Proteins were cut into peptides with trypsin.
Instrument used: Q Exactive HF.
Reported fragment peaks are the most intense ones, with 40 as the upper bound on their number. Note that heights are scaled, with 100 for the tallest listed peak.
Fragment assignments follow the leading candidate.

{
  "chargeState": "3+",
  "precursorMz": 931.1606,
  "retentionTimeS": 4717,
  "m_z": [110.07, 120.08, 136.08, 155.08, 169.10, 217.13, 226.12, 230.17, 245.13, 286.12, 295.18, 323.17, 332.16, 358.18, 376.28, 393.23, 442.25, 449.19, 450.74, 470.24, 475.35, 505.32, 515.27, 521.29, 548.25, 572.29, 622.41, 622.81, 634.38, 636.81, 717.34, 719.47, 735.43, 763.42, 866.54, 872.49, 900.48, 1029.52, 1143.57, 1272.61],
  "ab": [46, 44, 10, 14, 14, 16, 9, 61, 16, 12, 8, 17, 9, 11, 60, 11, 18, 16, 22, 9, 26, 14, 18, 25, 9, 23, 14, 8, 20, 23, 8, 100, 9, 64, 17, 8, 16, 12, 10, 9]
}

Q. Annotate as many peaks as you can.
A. y4 (719.47); b4 (763.42); tag ion (230.17); y1 (376.28); H immonium (110.07); F immonium (120.08); y2 (475.35); b2 (521.29); b7^2 (572.29); b8^2 (636.81); b5^2 (450.74); b3 (634.38); b6^2 (515.27); int. PGPA (323.17); y5 (866.54); b5 (900.48); int. PF-28 (217.13); int. PF (245.13); y3 (622.41); int. PG (155.08); int. PA (169.10); b6 (1029.52); b1 (393.23); Y immonium (136.08); b7 (1143.57); b8 (1272.61); int. PGPAF (470.24); a4 (735.43); int. GPA (226.12); int. PFS (332.16); a5 (872.49)

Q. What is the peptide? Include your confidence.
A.
#1 [+229.1629]-YQLEHENEPFSPGPAFPFVK[+229.1629] (prob. 0.99)

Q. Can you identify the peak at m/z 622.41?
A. For m/z 622.41, the assignment is y3: the last 3 residues (FVK), charge 1+.